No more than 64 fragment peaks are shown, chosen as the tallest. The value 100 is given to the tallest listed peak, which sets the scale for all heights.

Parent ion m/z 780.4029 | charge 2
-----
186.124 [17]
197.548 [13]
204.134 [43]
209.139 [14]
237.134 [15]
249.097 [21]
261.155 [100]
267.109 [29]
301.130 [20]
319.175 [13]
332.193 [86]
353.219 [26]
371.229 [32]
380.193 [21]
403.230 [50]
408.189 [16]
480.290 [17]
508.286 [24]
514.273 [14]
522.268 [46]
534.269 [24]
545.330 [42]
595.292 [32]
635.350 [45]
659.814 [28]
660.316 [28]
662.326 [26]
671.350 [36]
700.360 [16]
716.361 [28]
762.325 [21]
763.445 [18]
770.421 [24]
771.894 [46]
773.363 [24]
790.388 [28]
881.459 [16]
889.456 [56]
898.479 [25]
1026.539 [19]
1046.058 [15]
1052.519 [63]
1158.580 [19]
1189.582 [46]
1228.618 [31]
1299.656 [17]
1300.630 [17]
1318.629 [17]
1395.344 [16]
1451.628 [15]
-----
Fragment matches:
- y2 +GK, 204.134
- y3 +G, 261.155
- y4 +A, 332.193
- y5 +A, 403.230
- y6 +M, 534.269
- y7 +Q, 662.326
- y8 +Q, 790.388
- y9 +V, 889.456
- y10 +Y, 1052.519
- y11 +H, 1189.582
- y11(2+), 595.292
- y12 +E, 1318.629
- y12(2+), 659.814
- y13(2+) +L, 716.361
- b3 +KLE, 371.229
- b4 +H, 508.286
- b5 +Y, 671.350
- b6 +V, 770.421
- b7 +Q, 898.479
- b8 +Q, 1026.539
- b10 +MA, 1228.618
- b11 +A, 1299.656
- y2-H2O, 186.124
- y8-NH3, 773.363
- b3-H2O, 353.219
- b7-NH3, 881.459
- a4, 480.290
- p-NH3(2+), 771.894
- int(EH-H2O), 249.097
- int(EH), 267.109
- int(HY), 301.130
- int(LEH), 380.193
- y12(2+)+i, 660.316
Sequence: KLEHYVQQMAAGGK
How sure: 99%
Monoisotopic mass: 1558.7926 Da
Explained intensity: 75%
Bond coverage: 12 of 13
Source protein: Fatty acid synthase subunit alpha (CTHT_0037740, G0S866)
Location: 518-531
Organism: Chaetomium thermophilum
Observed mass: 1558.791 Da

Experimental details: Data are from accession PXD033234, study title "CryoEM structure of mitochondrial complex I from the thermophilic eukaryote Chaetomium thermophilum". Sample organism: Thermochaetoides thermophila. Conditions of this sample: material: purified mitochondrial complex I. Proteolysis: trypsin. MS2 spectra: HCD, acquired on Orbitrap Fusion Lumos.